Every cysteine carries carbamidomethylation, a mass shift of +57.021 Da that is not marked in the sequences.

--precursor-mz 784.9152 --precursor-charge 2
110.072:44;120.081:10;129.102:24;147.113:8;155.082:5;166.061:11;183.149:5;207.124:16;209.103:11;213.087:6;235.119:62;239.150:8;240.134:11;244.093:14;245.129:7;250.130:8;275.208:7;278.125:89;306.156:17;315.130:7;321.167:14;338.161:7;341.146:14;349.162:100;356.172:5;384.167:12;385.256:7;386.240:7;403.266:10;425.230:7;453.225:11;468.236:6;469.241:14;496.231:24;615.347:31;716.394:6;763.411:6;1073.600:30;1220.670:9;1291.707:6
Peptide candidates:
#1 (+43.01)-PHAFPFLTPDQKK	0.85
Modifications: carbamylation on the N-terminus; Monoisotopic mass: 1567.8147 Da; Error: +0.7 ppm; Matched intensity: 75%; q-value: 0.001; Measured neutral mass: 1567.816 Da; Order taken from the database: P1-H2, P5-L7, P9-D10
What each peak is: 110.072: imm H, 120.081: imm F, 129.102: y1-H2O, 147.113: y1, 209.103: int. HA, 213.087: int. PD, 244.093: int. DQ, 245.129: int. FP, 250.130: a2, 275.208: y2, 278.125: b2, 321.167: a3, 341.146: int. PDQ, 349.162: b3, 356.172: int. HAF, 385.256: y3-H2O, 386.240: y3-NH3, 403.266: y3, 453.225: int. HAFP, 468.236: a4, 469.241: int. PDQK, 496.231: b4, 615.347: y5, 716.394: y6, 1073.600: y9, 1220.670: y10, 1291.707: y11

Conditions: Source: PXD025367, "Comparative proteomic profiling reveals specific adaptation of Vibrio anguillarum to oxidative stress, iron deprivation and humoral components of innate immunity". Sample conditions: organism: Vibrio anguillarum. Digestion protease: trypsin. Acquisition: HCD on Q Exactive.